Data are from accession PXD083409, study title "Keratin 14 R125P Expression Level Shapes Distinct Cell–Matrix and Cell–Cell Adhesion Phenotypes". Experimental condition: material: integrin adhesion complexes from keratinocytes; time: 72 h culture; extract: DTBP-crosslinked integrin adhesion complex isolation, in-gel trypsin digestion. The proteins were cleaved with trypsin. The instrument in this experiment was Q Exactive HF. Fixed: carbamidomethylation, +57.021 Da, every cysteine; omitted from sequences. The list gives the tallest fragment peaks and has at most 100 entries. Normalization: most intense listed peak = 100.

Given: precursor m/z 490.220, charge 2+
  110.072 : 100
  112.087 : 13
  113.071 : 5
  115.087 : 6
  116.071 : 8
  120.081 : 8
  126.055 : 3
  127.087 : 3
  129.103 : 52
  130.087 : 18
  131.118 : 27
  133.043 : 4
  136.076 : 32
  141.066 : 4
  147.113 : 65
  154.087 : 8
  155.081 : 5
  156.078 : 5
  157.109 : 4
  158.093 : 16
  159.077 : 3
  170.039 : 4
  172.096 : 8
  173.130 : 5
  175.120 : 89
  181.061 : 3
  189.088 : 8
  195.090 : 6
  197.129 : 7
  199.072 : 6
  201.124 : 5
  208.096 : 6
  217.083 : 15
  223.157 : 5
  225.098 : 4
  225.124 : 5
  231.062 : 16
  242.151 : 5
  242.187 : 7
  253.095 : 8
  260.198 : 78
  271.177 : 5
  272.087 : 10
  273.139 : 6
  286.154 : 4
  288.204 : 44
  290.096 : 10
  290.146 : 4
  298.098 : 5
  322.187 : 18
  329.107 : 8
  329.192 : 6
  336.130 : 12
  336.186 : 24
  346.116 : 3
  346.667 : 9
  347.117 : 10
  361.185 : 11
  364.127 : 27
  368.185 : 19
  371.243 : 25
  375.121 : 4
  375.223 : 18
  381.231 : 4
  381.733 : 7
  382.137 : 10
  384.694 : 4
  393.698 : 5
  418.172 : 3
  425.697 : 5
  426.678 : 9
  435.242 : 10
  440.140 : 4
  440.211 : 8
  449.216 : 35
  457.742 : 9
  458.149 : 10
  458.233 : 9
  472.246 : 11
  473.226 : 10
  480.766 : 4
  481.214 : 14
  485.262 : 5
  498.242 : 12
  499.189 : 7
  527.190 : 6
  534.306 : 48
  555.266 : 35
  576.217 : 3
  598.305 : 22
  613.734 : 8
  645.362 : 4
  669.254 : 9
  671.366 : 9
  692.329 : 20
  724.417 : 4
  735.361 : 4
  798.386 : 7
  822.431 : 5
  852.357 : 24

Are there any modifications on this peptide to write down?
Yes. Reportable: oxidation on M5.

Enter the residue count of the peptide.
A total of 7 residues.

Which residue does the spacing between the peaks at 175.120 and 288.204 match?
The residue matching the gap of 113.084 is leucine or isoleucine (L/I), residue mass 113.084.

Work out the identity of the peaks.
110.072 Imm-H, 112.087 Imm-R-17, 136.076 Imm-Y, 157.109 y1-18, 158.093 y1-17, 175.120 y1, 217.083 a2, 271.177 y2-17, 288.204 y2, 336.186 y5-64^2, 364.127 b3-18, 368.185 y5^2, 371.243 y3-64, 382.137 b3, 393.698 y6-64^2, 425.697 y6^2, 435.242 y3, 481.214 precursor-18^2, 527.190 b4-18, 534.306 y4-64, 598.305 y4, 671.366 y5-64, 735.361 y5

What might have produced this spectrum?
EDHYM[Oxidation]LR [very strong, 99%]

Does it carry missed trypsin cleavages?
Count: 0.

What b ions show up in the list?
b3.

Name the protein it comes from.
Integrin beta-4 (ITGB4, P16144), residues 759 to 765.

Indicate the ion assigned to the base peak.
m/z 110.072 is due to Imm-H, that is, the immonium ion of histidine.